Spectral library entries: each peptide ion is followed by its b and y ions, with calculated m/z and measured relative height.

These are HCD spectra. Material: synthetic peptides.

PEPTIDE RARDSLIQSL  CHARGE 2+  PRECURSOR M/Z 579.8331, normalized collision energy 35
(132.102 30) (y1)
(219.134 41) (y2)
(228.146 3) (b2)
(293.656 20) (b5^2)
(347.193 19) (y3)
(350.198 33) (b6^2)
(406.741 52) (b7^2)
(460.277 3) (y4)
(470.770 100) (b8^2)
(499.274 43) (b4)
(514.286 43) (b9^2)
(586.306 4) (b5)
(660.393 6) (y6)
(699.390 10) (b6)
(812.474 15) (b7)
(931.521 3) (y8)
(940.532 5) (b8)
(1002.558 8) (y9)

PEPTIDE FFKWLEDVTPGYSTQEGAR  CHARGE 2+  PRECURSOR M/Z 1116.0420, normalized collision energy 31
(175.119 8) (y1)
(295.144 8) (b2)
(303.178 17) (y3)
(423.239 16) (b3)
(432.220 3) (y4)
(609.318 36) (b4)
(661.326 3) (y6)
(722.402 16) (b5)
(748.358 12) (y7)
(851.445 9) (b6)
(911.422 2) (y8)
(966.472 7) (b7)
(968.443 7) (y9)
(968.974 2) (y17^2)
(1065.496 100) (y10)
(1166.544 50) (y11)
(1265.612 18) (y12)
(1380.639 18) (y13)
(1509.682 11) (y14)
(1622.766 6) (y15)

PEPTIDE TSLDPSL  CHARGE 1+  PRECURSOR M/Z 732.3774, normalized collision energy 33
(189.087 22) (b2)
(219.134 16) (y2)
(302.171 3) (b3)
(316.187 100) (y3)
(417.198 14) (b4)
(431.214 14) (y4)
(601.283 3) (b6)

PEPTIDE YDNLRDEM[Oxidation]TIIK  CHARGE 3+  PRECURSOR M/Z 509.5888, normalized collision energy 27
(147.113 8) (y1)
(260.197 6) (y2)
(279.098 11) (b2)
(373.281 1) (y3)
(393.140 2) (b3)
(474.329 2) (y4)
(511.271 7) (y8^2)
(567.813 8) (y9^2)
(577.743 1) (b9^2)
(621.364 1) (y5)
(624.834 59) (y10^2)
(682.348 100) (y11^2)
(750.407 1) (y6)
(865.434 1) (y7)

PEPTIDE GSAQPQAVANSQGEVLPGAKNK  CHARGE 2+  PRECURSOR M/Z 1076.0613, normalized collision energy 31
(145.061 1) (b2)
(216.098 4) (b3)
(261.156 8) (y2)
(344.156 10) (b4)
(389.251 6) (y3)
(441.209 3) (b5)
(460.288 2) (y4)
(517.309 4) (y5)
(569.268 5) (b6)
(614.362 100) (y6)
(640.305 9) (b7)
(727.446 19) (y7)
(739.373 12) (b8)
(791.931 2) (y16^2)
(810.410 4) (b9)
(826.515 6) (y8)
(904.487 68) (y18^2)
(924.453 2) (b10)
(955.557 2) (y9)
(968.516 2) (y19^2)
(1004.035 2) (y20^2)
(1012.579 9) (y10)
(1140.637 3) (y11)
(1227.669 7) (y12)
(1325.608 2) (b14)
(1341.712 14) (y13)
(1412.749 33) (y14)
(1424.676 3) (b15)
(1511.818 12) (y15)
(1537.760 6) (b16)
(1582.855 9) (y16)
(1710.913 2) (y17)
(1807.966 18) (y18)